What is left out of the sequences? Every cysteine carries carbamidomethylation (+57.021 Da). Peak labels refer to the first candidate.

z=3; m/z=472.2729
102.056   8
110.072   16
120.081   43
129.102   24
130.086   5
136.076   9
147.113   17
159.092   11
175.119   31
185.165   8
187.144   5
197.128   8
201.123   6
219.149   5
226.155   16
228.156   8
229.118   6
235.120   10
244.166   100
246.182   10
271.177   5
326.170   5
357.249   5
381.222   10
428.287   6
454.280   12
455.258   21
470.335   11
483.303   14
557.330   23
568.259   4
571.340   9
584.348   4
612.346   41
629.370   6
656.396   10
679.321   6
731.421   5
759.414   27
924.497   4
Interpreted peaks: 147.113 [y1]; 244.166 [y2]; 357.249 [y3]; 428.287 [y4]; 557.330 [y5]; 656.396 [y6]; 483.303 [b5]; 612.346 [b6]; 759.414 [b7]; 129.102 [y1-18]; 130.086 [y1-17]; 226.155 [y2-18]; 584.348 [a6]; 731.421 [a7]; 201.123 [internal VE-28]; 229.118 [internal VE]; 102.056 [immonium E]; 120.081 [immonium F]
Call: LRGGVEFVEAIPK (0.99)
Modifications: none | Monoisotopic mass: 1413.7980 Da | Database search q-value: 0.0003 | Stretches of unproven order: L1-V5

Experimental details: The sample analysed here came from Nematostella vectensis. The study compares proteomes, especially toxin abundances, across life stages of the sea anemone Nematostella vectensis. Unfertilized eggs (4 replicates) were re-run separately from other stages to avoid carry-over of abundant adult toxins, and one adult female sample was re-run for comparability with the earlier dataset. Peptides were generated by digestion with trypsin. The experiment used Q Exactive as its mass spectrometer. Charge deconvolution was applied to those fragments whose charge was readable.